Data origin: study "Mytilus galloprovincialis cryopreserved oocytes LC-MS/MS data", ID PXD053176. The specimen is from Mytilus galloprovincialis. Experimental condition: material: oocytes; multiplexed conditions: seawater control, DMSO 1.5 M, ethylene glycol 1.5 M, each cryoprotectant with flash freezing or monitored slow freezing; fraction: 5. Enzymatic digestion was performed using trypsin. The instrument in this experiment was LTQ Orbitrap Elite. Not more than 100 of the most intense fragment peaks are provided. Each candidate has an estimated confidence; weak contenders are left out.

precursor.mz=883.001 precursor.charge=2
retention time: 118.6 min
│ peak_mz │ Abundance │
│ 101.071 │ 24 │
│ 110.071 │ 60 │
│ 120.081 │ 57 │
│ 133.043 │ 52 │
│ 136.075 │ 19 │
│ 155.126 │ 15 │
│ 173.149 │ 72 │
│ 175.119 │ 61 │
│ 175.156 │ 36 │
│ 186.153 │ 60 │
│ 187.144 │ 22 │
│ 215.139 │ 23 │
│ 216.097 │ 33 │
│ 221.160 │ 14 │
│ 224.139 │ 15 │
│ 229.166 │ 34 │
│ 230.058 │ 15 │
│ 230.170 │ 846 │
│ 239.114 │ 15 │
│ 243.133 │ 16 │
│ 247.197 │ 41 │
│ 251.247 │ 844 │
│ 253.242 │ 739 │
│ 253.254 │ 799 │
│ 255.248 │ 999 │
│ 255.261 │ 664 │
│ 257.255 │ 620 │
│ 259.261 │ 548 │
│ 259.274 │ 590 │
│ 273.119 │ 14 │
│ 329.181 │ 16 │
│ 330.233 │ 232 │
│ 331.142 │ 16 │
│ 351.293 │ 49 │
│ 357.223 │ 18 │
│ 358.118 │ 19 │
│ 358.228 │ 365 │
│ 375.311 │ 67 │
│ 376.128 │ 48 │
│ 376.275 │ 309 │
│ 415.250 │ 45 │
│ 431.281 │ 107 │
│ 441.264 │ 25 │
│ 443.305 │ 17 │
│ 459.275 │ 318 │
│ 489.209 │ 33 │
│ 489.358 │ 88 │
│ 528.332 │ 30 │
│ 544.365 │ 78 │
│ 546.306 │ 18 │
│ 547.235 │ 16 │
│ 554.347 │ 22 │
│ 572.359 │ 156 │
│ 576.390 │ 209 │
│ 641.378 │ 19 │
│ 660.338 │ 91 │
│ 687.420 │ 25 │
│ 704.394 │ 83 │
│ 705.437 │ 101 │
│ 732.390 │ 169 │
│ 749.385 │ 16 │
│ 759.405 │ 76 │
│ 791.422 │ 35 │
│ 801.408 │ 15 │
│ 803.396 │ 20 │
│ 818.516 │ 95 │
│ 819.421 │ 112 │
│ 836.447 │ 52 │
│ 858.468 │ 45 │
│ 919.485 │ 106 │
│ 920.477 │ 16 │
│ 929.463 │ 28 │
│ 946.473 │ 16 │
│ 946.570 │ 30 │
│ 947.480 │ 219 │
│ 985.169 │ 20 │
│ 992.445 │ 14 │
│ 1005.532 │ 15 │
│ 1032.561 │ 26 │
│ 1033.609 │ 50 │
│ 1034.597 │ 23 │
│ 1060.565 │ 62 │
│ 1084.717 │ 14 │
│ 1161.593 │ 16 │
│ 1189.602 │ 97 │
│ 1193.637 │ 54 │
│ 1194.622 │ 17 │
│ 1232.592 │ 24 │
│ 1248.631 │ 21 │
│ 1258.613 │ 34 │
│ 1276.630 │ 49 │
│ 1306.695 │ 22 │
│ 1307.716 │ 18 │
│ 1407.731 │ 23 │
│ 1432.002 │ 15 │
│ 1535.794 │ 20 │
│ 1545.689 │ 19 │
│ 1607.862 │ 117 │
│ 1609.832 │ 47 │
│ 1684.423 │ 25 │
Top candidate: (+229.16)-QTLC(+57.02)SQLESIK(+229.16) (0.99)
Mods: a TMT 6/10/11-plex tag on the N-terminus, carbamidomethylation on C4 and a TMT 6/10/11-plex tag on K11
Calculated monoisotopic mass: 1763.9857 Da
Backbone bonds with an ion: 10 of 10
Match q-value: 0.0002
Protein match: Saposin (MGAL_10B011361, A0A8B6D0W8)
Location: 194-204
Organism: Mytilus galloprovincialis
Observed mass: 1763.987 Da
Order not fixed by the main ion series: none
Annotation: 376.275 is y1 | 489.358 is y2 | 576.390 is y3 | 705.437 is y4 | 818.516 is y5 | 946.570 is y6 | 1033.609 is y7 | 1193.637 is y8 | 704.394 is y10 2+ | 358.228 is b1 | 459.275 is b2 | 572.359 is b3 | 732.390 is b4 | 819.421 is b5 | 947.480 is b6 | 1060.565 is b7 | 1189.602 is b8 | 1276.630 is b9 | 687.420 is y4-H2O | 441.264 is b2-H2O | 554.347 is b3-H2O | 801.408 is b5-H2O | 929.463 is b6-H2O | 330.233 is a1 | 431.281 is a2 | 544.365 is a3 | 791.422 is a5 | 919.485 is a6 | 329.181 is internal-SQL | 358.118 is internal-C(+57.02)SQ-H2O | 376.128 is internal-C(+57.02)SQ | 489.209 is internal-LC(+57.02)SQ | 101.071 is imm(Q) | 133.043 is imm(C(cam)) | 230.170 is cleaved tag